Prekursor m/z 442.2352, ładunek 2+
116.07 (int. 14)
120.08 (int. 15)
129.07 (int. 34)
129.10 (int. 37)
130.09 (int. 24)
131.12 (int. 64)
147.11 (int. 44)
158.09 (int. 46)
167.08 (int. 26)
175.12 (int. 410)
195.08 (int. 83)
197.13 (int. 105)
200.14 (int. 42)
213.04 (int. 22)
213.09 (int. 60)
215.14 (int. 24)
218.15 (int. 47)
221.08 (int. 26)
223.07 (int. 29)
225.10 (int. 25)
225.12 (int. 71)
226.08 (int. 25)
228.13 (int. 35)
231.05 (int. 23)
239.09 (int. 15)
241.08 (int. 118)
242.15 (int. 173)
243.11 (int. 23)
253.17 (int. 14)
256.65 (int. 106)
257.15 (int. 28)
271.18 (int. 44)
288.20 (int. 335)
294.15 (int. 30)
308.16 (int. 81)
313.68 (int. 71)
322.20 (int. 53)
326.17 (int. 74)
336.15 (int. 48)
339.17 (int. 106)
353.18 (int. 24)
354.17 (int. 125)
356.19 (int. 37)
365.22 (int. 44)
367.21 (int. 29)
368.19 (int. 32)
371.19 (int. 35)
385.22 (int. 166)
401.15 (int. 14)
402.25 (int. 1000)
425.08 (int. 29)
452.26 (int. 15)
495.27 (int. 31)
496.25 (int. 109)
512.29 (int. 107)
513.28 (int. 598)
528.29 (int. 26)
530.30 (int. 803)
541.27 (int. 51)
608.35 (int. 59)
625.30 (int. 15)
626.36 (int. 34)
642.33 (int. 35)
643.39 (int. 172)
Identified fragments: 158.09 y1-NH3 | 175.12 y1 | 200.14 internal-NL-CO | 213.09 a2 | 223.07 b2-H2O | 228.13 internal-NL | 241.08 b2 | 242.15 internal-LQ | 243.11 internal-QN | 271.18 y2-NH3 | 288.20 y2 | 313.68 y5-NH3²⁺ | 322.20 y5²⁺ | 326.17 a3 | 336.15 b3-H2O | 353.18 internal-ELQ-H2O | 354.17 b3 | 356.19 internal-LQN | 371.19 internal-ELQ | 385.22 y3-NH3 | 402.25 y3 | 512.29 y4-H2O | 513.28 y4-NH3 | 530.30 y4 | 626.36 y5-NH3 | 643.39 y5
Matches:
#1 (-17.03)-QELQNLR 99%
Modified residues: cyclisation to pyroglutamate on the N-terminus | Elemental formula: C37H62N12O13 | Cleavages seen: 5 of 6 | From protein: Syntaxin-4 (STX4, Q12846) | Species: Homo sapiens | Order not fixed by the main ion series: Q1-E2

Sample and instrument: This sample is of Homo sapiens origin. Digested with trypsin. Fragment ions were generated by HCD.